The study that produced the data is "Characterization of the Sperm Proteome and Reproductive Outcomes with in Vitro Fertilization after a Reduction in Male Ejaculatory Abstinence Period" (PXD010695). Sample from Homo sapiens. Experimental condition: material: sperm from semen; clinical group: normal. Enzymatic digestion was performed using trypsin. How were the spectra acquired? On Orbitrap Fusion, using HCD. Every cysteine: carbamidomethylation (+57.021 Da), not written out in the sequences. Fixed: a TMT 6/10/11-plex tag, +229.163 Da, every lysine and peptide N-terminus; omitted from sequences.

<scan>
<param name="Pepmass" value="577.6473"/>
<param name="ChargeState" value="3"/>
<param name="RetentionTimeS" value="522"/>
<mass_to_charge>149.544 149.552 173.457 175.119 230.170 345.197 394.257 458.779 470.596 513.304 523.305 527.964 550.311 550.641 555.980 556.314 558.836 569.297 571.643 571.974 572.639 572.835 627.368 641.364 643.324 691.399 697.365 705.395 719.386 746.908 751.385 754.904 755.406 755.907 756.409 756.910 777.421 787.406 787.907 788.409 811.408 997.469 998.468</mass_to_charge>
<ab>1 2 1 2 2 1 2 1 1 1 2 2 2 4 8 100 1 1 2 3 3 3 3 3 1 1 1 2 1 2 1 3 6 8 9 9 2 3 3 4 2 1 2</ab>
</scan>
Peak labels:
175.119: y1 +R
394.257: b3(2+) +AKE
458.779: b4(2+) +E
523.305: b5(2+) +E
572.835: b6(2+) +V
641.364: b7(2+) +H
705.395: b8(2+) +Q
751.385: y6-CH4SO
556.314: precursor-CH4SO(3+)
571.643: precursor-H2O(3+)
571.974: precursor-NH3(3+)
230.170: tag ion
What it could be:
- AKEEEVHQM(ox)R, 0.90
Modified residues: oxidation on M9
Precursor mass error: +0.8 ppm
Explained intensity: 58%
Bond coverage: 7 of 9
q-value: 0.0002
From protein: Cilia- and flagella-associated protein 58 (CFAP58, Q5T655)
Protein positions: 311-320
Order not shown by the fragments: A1-E3